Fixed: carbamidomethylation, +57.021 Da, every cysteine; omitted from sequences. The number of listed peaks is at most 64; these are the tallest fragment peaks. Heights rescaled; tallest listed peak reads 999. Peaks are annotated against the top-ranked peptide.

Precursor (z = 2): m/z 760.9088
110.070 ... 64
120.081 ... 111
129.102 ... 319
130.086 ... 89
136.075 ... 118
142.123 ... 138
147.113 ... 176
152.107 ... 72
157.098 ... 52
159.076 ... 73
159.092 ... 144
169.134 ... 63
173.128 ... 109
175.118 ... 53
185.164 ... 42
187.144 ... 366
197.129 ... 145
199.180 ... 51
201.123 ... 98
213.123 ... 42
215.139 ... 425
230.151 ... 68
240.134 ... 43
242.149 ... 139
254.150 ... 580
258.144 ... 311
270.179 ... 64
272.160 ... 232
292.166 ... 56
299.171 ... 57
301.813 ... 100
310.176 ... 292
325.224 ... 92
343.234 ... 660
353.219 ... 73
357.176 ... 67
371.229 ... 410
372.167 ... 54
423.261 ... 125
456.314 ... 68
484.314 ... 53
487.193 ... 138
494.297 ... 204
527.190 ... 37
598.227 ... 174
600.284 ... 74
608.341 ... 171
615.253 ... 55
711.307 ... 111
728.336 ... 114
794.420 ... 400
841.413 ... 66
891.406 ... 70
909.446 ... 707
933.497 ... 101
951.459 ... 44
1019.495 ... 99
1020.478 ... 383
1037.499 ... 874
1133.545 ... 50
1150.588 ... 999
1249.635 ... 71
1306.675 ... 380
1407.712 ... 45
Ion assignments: 147.113 y1 +K | 310.176 y2 +Y | 423.261 y3 +L | 494.297 y4 +A | 608.341 y5 +N | 794.420 y6 +W | 909.446 y7 +D | 1037.499 y8 +Q | 1150.588 y9 +I | 1306.675 y11 +GV | 215.139 b2 +LT | 272.160 b3 +G | 371.229 b4 +V | 484.314 b5 +I | 129.102 y1-H2O | 130.086 y1-NH3 | 292.166 y2-H2O | 1019.495 y8-H2O | 1020.478 y8-NH3 | 197.129 b2-H2O | 254.150 b3-H2O | 353.219 b4-H2O | 187.144 a2 | 343.234 a4 | 157.098 internal GV | 159.076 internal TG | 240.134 internal TGV-H2O | 242.149 internal IQ | 258.144 internal TGV | 270.179 internal GVI | 299.171 internal NAL | 357.176 internal IQD | 372.167 internal WNA | 487.193 internal DWNA | 136.075 immonium Y | 159.092 immonium W
Top candidate: LTGVIQDWNALYK (confident, 99%)
PTMs: none
Molecular formula: C71H109N17O20
Mass error: -0.3 ppm
Share of listed intensity explained: 81%
Bonds covered: 11 of 12
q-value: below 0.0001
From protein: S-adenosyl-L-methionine-dependent methyltransferase (SMACR_09155, A0A8S8ZG61)
Position in protein: 204-216
Species: Sordaria macrospora

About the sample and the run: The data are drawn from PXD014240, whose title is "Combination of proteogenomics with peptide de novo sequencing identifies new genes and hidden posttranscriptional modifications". Biological source: Sordaria macrospora. Experimental condition: strain: R19027 (wild type); genotype: wild type; genome: PRJNA391581; material: mycelium; time: 7 days; medium: BMM liquid medium; method: trypsin digestion, pH 8. Proteolysis: trypsin.